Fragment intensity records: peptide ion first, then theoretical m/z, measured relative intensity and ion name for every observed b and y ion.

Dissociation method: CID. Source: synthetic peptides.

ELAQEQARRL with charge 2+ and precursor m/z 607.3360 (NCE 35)
243.134 [3] "b2"
288.203 [7] "y2"
314.171 [3] "b3"
322.204 [10] "y5^2+"
386.725 [3] "y6^2+"
442.230 [4] "b4"
444.304 [1] "y3"
450.754 [3] "y7^2+"
463.738 [1] "b8^2+"
486.273 [25] "y8^2+"
515.341 [2] "y4"
541.789 [100] "b9^2+"
542.815 [75] "y9^2+"
571.272 [3] "b5"
643.400 [9] "y5"
699.331 [1] "b6"
770.368 [2] "b7"
772.442 [1] "y6"
900.501 [1] "y7"
926.469 [8] "b8"
971.538 [1] "y8"
1082.570 [1] "b9"

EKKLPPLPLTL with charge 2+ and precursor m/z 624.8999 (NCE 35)
233.150 [8] "y2"
258.145 [2] "b2"
346.234 [1] "y3"
347.218 [1] "b6^2+"
386.240 [5] "b3"
443.286 [36] "y4"
452.287 [1] "b8^2+"
496.331 [1] "y9^2+"
499.324 [54] "b4"
508.829 [7] "b9^2+"
556.370 [1] "y5"
559.353 [24] "b10^2+"
560.379 [14] "y10^2+"
596.377 [2] "b5"
653.423 [6] "y6"
693.429 [1] "b6"
750.476 [100] "y7"
806.513 [22] "b7"
863.560 [12] "y8"
903.566 [1] "b8"
991.655 [17] "y9"
1016.650 [6] "b9"
1117.698 [1] "b10"

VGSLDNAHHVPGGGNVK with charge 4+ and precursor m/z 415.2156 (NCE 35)
147.113 [1] "y1"
157.097 [6] "b2"
209.126 [1] "y4^2+"
237.637 [1] "y5^2+"
244.129 [1] "b3"
246.181 [1] "y2"
266.148 [1] "y6^2+"
311.151 [1] "b9^3+"
314.674 [100] "y7^2+"
344.174 [5] "b10^3+"
357.213 [1] "b4"
358.193 [1] "y11^3+"
360.224 [1] "y3"
364.208 [5] "y8^2+"
376.525 [1] "b11^3+"
395.532 [1] "b12^3+"
396.207 [14] "y12^3+"
397.693 [1] "b8^2+"
417.246 [1] "y4"
432.738 [1] "y9^2+"
433.546 [1] "b14^3+"
466.223 [37] "b9^2+"
471.560 [1] "b15^3+"
472.240 [10] "b5"
472.244 [10] "y14^3+"
474.267 [4] "y5"
501.255 [47] "y15^3+"
501.267 [47] "y10^2+"
504.583 [1] "b16^3+"
515.757 [28] "b10^2+"
531.289 [10] "y6"
536.786 [1] "y11^2+"
564.283 [1] "b11^2+"
586.283 [1] "b6"
592.794 [1] "b12^2+"
593.807 [3] "y12^2+"
621.305 [1] "b13^2+"
628.341 [22] "y7"
649.815 [1] "b14^2+"
651.321 [6] "y13^2+"
657.320 [1] "b7"
706.837 [2] "b15^2+"
707.863 [2] "y14^2+"
727.410 [1] "y8"
794.379 [1] "b8"
864.469 [1] "y9"
931.438 [4] "b9"
1030.506 [1] "b10"

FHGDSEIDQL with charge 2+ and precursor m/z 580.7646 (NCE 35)
260.160 [7] "y2"
285.135 [2] "b2"
337.132 [1] "b6^2+"
342.156 [1] "b3"
375.187 [15] "y3"
393.674 [2] "b7^2+"
451.188 [28] "b8^2+"
457.183 [4] "b4"
488.271 [7] "y4"
515.217 [100] "b9^2+"
544.215 [3] "b5"
617.314 [2] "y5"
673.258 [14] "b6"
704.346 [1] "y6"
786.342 [58] "b7"
819.373 [1] "y7"
876.395 [1] "y8"
901.369 [26] "b8"
1013.453 [1] "y9"
1029.427 [16] "b9"

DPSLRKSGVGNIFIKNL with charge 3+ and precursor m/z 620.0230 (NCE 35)
213.087 [1] "b2"
244.166 [2] "y4^2+"
246.145 [10] "y2"
285.156 [1] "b5^2+"
300.119 [2] "b3"
349.203 [1] "b6^2+"
374.240 [8] "y3"
374.242 [8] "y6^2+"
392.719 [1] "b7^2+"
413.203 [5] "b4"
421.230 [1] "b8^2+"
431.263 [1] "y7^2+"
470.764 [5] "b9^2+"
487.324 [6] "y4"
499.275 [7] "b10^2+"
509.308 [2] "y9^2+"
556.296 [7] "b11^2+"
569.304 [2] "b5"
581.335 [17] "y11^2+"
612.838 [1] "b12^2+"
634.392 [16] "y5"
645.382 [2] "y12^2+"
686.373 [14] "b13^2+"
697.399 [2] "b6"
723.433 [3] "y13^2+"
742.915 [52] "b14^2+"
747.476 [5] "y6"
779.975 [4] "y14^2+"
784.431 [3] "b7"
806.962 [100] "b15^2+"
823.491 [7] "y15^2+"
841.453 [2] "b8"
861.519 [2] "y7"
863.984 [7] "b16^2+"
872.017 [2] "y16^2+"
918.541 [5] "y8"
940.521 [2] "b9"
997.543 [1] "b10"
1017.609 [1] "y9"
1074.631 [1] "y10"
1111.585 [1] "b11"
1161.663 [1] "y11"
1224.670 [1] "b12"
1289.758 [1] "y12"
1371.738 [1] "b13"
1484.822 [1] "b14"

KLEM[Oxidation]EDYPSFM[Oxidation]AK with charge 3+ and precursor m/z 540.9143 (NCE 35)
183.096 [1] "y3^2+"
186.118 [1] "b3^2+"
218.150 [1] "y2"
242.186 [1] "b2"
256.630 [1] "y4^2+"
300.147 [1] "y5^2+"
324.157 [1] "b5^2+"
348.673 [100] "y6^2+"
365.185 [1] "y3"
371.229 [1] "b3"
381.671 [8] "b6^2+"
430.205 [5] "y7^2+"
463.202 [28] "b7^2+"
487.718 [1] "y8^2+"
511.729 [5] "b8^2+"
512.254 [12] "y4"
518.264 [1] "b4"
552.239 [1] "y9^2+"
555.245 [3] "b9^2+"
599.286 [13] "y5"
625.757 [1] "y10^2+"
628.779 [1] "b10^2+"
647.307 [2] "b5"
690.278 [1] "y11^2+"
696.339 [50] "y6"
702.297 [1] "b11^2+"
737.815 [2] "b12^2+"
746.820 [1] "y12^2+"
762.334 [48] "b6"
859.402 [2] "y7"
925.397 [47] "b7"
974.429 [1] "y8"
1103.471 [1] "y9"
1109.482 [1] "b9"

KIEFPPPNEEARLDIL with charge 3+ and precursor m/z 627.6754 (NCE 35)
242.186 [1] "b2"
245.186 [2] "y2"
315.203 [1] "y5^2+"
350.721 [1] "y6^2+"
356.705 [1] "b6^2+"
360.213 [1] "y3"
371.229 [1] "b3"
405.231 [1] "b7^2+"
415.243 [2] "y7^2+"
462.253 [1] "b8^2+"
473.297 [1] "y4"
479.764 [1] "y8^2+"
518.297 [8] "b4"
526.774 [4] "b9^2+"
585.312 [1] "y10^2+"
591.295 [4] "b10^2+"
615.350 [4] "b5"
682.364 [7] "y12^2+"
700.435 [3] "y6"
704.865 [5] "b12^2+"
712.403 [1] "b6"
755.899 [2] "y13^2+"
761.407 [5] "b13^2+"
809.456 [1] "b7"
818.920 [43] "b14^2+"
829.478 [2] "y7"
875.462 [100] "b15^2+"
923.499 [1] "b8"
958.520 [1] "y8"
1052.541 [1] "b9"
1072.563 [1] "y9"
1169.616 [1] "y10"
1181.584 [1] "b10"

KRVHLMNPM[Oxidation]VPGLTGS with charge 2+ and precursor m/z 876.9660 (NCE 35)
264.119 [1] "y3"
285.203 [1] "b2"
377.203 [1] "y4"
384.272 [2] "b3"
434.225 [1] "y5"
521.331 [4] "b4"
531.277 [89] "y6"
562.297 [2] "b9^2+"
611.831 [8] "b10^2+"
630.346 [9] "y7"
634.415 [9] "b5"
660.357 [3] "b11^2+"
685.334 [2] "y13^2+"
734.868 [1] "y14^2+"
745.410 [34] "b13^2+"
765.455 [24] "b6"
777.381 [3] "y8"
795.934 [34] "b14^2+"
812.919 [11] "y15^2+"
824.445 [28] "b15^2+"
879.498 [3] "b7"
976.551 [2] "b8"
988.477 [11] "y10"
1119.517 [2] "y11"
1123.586 [8] "b9"
1222.655 [100] "b10"
1232.601 [2] "y12"
1319.708 [1] "b11"
1369.660 [3] "y13"
1376.729 [1] "b12"
1468.729 [2] "y14"
1489.813 [1] "b13"
1624.830 [1] "y15"

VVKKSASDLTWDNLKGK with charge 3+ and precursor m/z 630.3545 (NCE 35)
199.144 [4] "b2"
204.134 [6] "y2"
223.160 [1] "y4^2+"
228.171 [3] "b4^2+"
280.182 [2] "y5^2+"
307.205 [1] "b6^2+"
327.239 [3] "b3"
332.229 [4] "y3"
337.695 [2] "y6^2+"
408.235 [6] "b8^2+"
430.735 [17] "y7^2+"
445.313 [6] "y4"
455.334 [4] "b4"
464.777 [4] "b9^2+"
481.259 [15] "y8^2+"
515.301 [14] "b10^2+"
537.801 [20] "y9^2+"
542.366 [8] "b5"
559.356 [26] "y5"
595.314 [11] "y10^2+"
608.340 [14] "b11^2+"
613.403 [20] "b6"
665.854 [13] "b12^2+"
674.349 [47] "y12^2+"
674.383 [47] "y6"
700.435 [8] "b7"
717.865 [23] "y13^2+"
722.875 [6] "b13^2+"
779.417 [8] "b14^2+"
781.912 [77] "y14^2+"
815.462 [18] "b8"
843.465 [37] "b15^2+"
845.960 [100] "y15^2+"
860.462 [56] "y7"
871.975 [9] "b16^2+"
895.494 [7] "y16^2+"
928.546 [11] "b9"
961.510 [25] "y8"
1029.594 [13] "b10"
1074.594 [5] "y9"
1189.621 [1] "y10"
1215.673 [1] "b11"
1276.653 [1] "y11"
1330.700 [1] "b12"
1347.690 [1] "y12"
1434.722 [1] "y13"

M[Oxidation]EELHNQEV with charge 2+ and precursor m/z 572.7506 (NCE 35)
247.129 [3] "y2"
277.085 [4] "b2"
313.648 [1] "y5^2+"
370.190 [1] "y6^2+"
375.187 [1] "y3"
406.128 [5] "b3"
434.712 [2] "y7^2+"
449.690 [7] "b7^2+"
489.230 [6] "y4"
499.233 [1] "y8^2+"
514.211 [100] "b8^2+"
519.212 [12] "b4"
626.289 [5] "y5"
656.271 [6] "b5"
739.373 [4] "y6"
770.314 [2] "b6"
868.416 [3] "y7"
898.372 [17] "b7"
997.458 [1] "y8"
1027.415 [3] "b8"

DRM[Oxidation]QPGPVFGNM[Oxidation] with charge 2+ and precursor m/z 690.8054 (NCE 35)
272.135 [3] "b2"
280.096 [7] "y2"
337.118 [15] "y3"
351.155 [1] "b6^2+"
419.171 [5] "b3"
449.216 [3] "b8^2+"
484.186 [63] "y4"
522.750 [5] "b9^2+"
547.229 [98] "b4"
551.261 [10] "b10^2+"
583.254 [8] "y5"
608.282 [39] "b11^2+"
633.292 [27] "y11^2+"
644.282 [10] "b5"
680.307 [18] "y6"
701.304 [19] "b6"
737.329 [10] "y7"
798.356 [5] "b7"
834.381 [94] "y8"
897.425 [100] "b8"
962.440 [5] "y9"
1044.493 [55] "b9"
1101.515 [9] "b10"
1109.475 [4] "y10"
1215.557 [12] "b11"
1265.577 [1] "y11"

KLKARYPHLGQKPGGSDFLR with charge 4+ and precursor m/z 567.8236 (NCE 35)
175.119 [2] "y1"
218.139 [1] "y3^2+"
242.186 [3] "b2"
254.166 [1] "b6^3+"
275.653 [1] "y4^2+"
286.517 [1] "b7^3+"
288.203 [2] "y2"
299.213 [2] "b5^2+"
326.179 [1] "y9^3+"
332.203 [1] "b8^3+"
369.898 [1] "b9^3+"
370.281 [1] "b3"
376.190 [1] "y7^2+"
380.745 [2] "b6^2+"
387.872 [1] "y11^3+"
388.905 [1] "b10^3+"
424.717 [40] "y8^2+"
429.271 [2] "b7^2+"
431.591 [1] "b11^3+"
435.271 [18] "y3"
441.318 [1] "b4"
471.253 [3] "y13^3+"
474.289 [5] "b12^3+"
488.764 [4] "y9^2+"
497.801 [10] "b8^2+"
503.604 [3] "y14^3+"
506.640 [6] "b13^3+"
525.647 [5] "b14^3+"
550.298 [16] "y4"
552.793 [16] "y10^2+"
554.343 [19] "b9^2+"
581.304 [9] "y11^2+"
582.854 [7] "b10^2+"
597.419 [4] "b5"
609.992 [4] "y16^3+"
612.008 [14] "b17^3+"
633.671 [31] "y17^3+"
637.330 [2] "y5"
637.846 [22] "y12^2+"
646.883 [31] "b11^2+"
661.030 [7] "b18^3+"
694.352 [11] "y6"
698.725 [8] "b19^3+"
706.376 [6] "y13^2+"
710.930 [16] "b12^2+"
714.064 [100] "y19^3+"
751.373 [19] "y7"
754.902 [5] "y14^2+"
759.457 [2] "b13^2+"
760.483 [3] "b6"
816.478 [1] "b15^2+"
836.434 [2] "y15^2+"
848.426 [40] "y8"
857.536 [1] "b7"
914.484 [1] "y16^2+"
917.508 [1] "b17^2+"
976.521 [2] "y9"
991.042 [1] "b18^2+"
994.594 [1] "b8"
1014.050 [1] "y18^2+"
1047.584 [1] "b19^2+"
1070.592 [1] "y19^2+"
1104.580 [1] "y10"
1107.679 [1] "b9"
1161.601 [1] "y11"
1164.700 [1] "b10"
1274.685 [1] "y12"
1292.759 [1] "b11"
1411.744 [1] "y13"

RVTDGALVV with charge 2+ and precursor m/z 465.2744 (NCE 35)
217.155 [4] "y2"
256.177 [1] "b2"
265.140 [1] "b5^2+"
300.659 [1] "b6^2+"
330.239 [1] "y3"
357.201 [6] "b7^2+"
357.224 [6] "b3"
401.276 [1] "y4"
406.735 [100] "b8^2+"
458.297 [1] "y5"
472.251 [1] "b4"
529.273 [1] "b5"
573.324 [1] "y6"
600.310 [2] "b6"
674.372 [1] "y7"
713.394 [24] "b7"
812.462 [7] "b8"

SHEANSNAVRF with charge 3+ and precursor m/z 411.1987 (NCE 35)
161.597 [1] "y2^2+"
166.086 [20] "y1"
211.132 [1] "y3^2+"
213.093 [1] "b4^2+"
225.098 [5] "b2"
246.650 [10] "y4^2+"
270.114 [7] "b5^2+"
303.672 [12] "y5^2+"
313.630 [14] "b6^2+"
322.187 [79] "y2"
347.188 [24] "y6^2+"
354.141 [8] "b3"
370.652 [24] "b7^2+"
404.209 [1] "y7^2+"
406.170 [10] "b8^2+"
421.256 [100] "y3"
425.178 [6] "b4"
455.704 [10] "b9^2+"
492.293 [63] "y4"
533.755 [29] "b10^2+"
539.221 [17] "b5"
606.336 [9] "y5"
626.253 [8] "b6"
693.368 [3] "y6"
740.296 [5] "b7"
807.411 [1] "y7"
811.333 [1] "b8"